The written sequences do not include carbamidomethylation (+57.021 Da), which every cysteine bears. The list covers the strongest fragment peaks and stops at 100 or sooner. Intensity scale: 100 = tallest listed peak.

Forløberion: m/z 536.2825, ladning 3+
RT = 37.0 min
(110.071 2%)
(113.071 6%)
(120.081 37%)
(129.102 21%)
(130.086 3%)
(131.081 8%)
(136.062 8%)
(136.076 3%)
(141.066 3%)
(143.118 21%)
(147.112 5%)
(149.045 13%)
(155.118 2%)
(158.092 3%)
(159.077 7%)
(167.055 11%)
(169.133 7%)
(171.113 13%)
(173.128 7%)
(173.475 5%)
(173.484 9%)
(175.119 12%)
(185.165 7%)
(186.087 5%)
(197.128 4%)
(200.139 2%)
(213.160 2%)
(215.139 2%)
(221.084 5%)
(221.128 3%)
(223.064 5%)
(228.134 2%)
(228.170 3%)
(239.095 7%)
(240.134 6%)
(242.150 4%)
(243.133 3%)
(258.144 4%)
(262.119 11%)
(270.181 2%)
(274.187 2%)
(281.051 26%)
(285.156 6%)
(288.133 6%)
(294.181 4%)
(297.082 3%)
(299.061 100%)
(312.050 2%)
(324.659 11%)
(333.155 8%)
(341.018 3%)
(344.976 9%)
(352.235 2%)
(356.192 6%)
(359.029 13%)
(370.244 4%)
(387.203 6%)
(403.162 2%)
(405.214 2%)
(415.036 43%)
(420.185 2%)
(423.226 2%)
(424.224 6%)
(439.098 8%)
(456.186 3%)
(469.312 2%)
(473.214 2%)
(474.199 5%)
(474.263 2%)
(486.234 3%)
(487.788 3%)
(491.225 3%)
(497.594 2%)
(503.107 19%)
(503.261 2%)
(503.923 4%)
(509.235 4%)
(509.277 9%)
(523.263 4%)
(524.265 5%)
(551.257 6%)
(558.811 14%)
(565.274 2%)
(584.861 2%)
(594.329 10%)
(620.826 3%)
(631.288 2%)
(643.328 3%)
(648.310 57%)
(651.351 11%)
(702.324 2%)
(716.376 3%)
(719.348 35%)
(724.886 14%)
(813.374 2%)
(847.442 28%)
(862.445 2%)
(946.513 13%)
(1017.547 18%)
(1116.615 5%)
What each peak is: 175.119 -> y1, 551.257 -> y5, 648.310 -> y6, 324.659 -> y6^2, 719.348 -> y7, 847.442 -> y8, 424.224 -> y8^2, 946.513 -> y9, 1017.547 -> y10, 509.277 -> y10^2, 1116.615 -> y11, 558.811 -> y11^2, 594.329 -> y12^2, 651.351 -> y13^2, 724.886 -> y14^2, 159.077 -> b2, 420.185 -> b4, 491.225 -> b5, 158.092 -> y1-17, 631.288 -> y6-17, 702.324 -> y7-17, 716.376 -> y14-17^2, 141.066 -> b2-18, 288.133 -> b3-18, 403.162 -> b4-17, 473.214 -> b5-18, 474.199 -> b5-17, 131.081 -> a2, 242.150 -> AVA internal, 262.119 -> GFG internal, 270.181 -> VAV internal, 285.156 -> NAV internal, 333.155 -> FNA internal, 356.192 -> NAVA internal, 370.244 -> AVKA internal, 120.081 -> imm F
Leading candidate: GTFNAVAVKAPGFGDR (confident, 99%)
Intensity explained: 43%; Cleavages seen: 11 of 15; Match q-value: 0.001

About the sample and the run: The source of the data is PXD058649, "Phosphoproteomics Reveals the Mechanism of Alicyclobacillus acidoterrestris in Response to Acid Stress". organism=Alicyclobacillus acidoterrestris. Cells ground in liquid nitrogen, lysed in urea buffer, TCA precipitated, trypsin digested, reduced and alkylated; phosphopeptides enriched; LC-MS/MS on Q Exactive HF. Sample details: material: cells; medium: AAM medium. The digest was prepared with trypsin. Spectra from Q Exactive HF, fragmentation method HCD.